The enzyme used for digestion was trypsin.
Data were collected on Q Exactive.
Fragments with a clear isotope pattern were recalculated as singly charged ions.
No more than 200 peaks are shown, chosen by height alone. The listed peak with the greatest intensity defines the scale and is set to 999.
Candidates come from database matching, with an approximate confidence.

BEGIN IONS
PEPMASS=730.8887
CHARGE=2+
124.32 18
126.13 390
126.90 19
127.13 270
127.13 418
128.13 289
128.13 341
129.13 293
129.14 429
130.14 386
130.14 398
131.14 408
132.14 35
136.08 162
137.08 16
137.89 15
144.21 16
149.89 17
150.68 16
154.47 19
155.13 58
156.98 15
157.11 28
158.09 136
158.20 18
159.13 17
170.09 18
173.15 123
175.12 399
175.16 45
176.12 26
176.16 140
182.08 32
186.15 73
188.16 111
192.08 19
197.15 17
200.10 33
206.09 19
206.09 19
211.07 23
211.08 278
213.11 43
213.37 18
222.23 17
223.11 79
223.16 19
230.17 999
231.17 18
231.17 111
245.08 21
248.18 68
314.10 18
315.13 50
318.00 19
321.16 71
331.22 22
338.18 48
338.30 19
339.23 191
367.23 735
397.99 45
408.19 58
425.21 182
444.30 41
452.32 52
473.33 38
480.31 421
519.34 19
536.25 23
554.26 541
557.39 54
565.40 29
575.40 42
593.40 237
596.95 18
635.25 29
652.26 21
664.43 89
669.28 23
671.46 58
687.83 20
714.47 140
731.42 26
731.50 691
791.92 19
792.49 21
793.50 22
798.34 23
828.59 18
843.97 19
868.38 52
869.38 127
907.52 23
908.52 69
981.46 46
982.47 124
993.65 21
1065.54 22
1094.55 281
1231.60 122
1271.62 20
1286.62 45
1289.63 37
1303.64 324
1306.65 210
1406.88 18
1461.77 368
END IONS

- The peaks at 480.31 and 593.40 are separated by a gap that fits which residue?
  Subtraction gives 113.09, which matches the residue mass of leucine or isoleucine (L/I) (113.08).

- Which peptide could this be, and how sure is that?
  (tmt)-HIIAQDESYR [confident, 99%]

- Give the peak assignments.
  intact tag: 230.17
b(1)+: 367.23
y(4)+: 554.26
reporter ion: 129.14
b(2)+: 480.31
reporter ion: 127.13
reporter ion: 131.14
y(1)+: 175.12
reporter ion: 130.14
reporter ion: 126.13
reporter ion: 130.14
reporter ion: 128.13
reporter ion: 129.13
reporter ion: 128.13
y(9)+: 1094.55
reporter ion: 127.13
b(3)+: 593.40
a(1)+: 339.23
y(3)+: 425.21
immonium Y: 136.08
y(1)-NH3+: 158.09
intact tag M+1: 231.17
b(4)+: 664.43
y(2)-NH3+: 321.16
y(3)-NH3+: 408.19
a(2)+: 452.32
y(7)+: 868.38
internal-AQD: 315.13
y(2)+: 338.18
y(8)+: 981.46
reporter ion M+1: 132.14
internal-AQ: 200.10
a(3)+: 565.40
y(1)-H2O+: 157.11
y(1)+ M+1: 176.12
y(4)-H2O+: 536.25
y(5)+: 669.28
b(6)+: 907.52
b(5)+: 792.49
internal-DE: 245.08
y(5)-NH3+: 652.26
immonium Y M+1: 137.08

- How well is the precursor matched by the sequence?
  Computed m/z 730.8884, giving +0.4 ppm error.

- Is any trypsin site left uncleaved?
  It has none.

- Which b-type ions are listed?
  b1, b2, b3, b4, b5 and b6.

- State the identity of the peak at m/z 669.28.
  The peak at m/z 669.28 belongs to y(5)+, i.e. the last 5 residues (DESYR), charge 1+.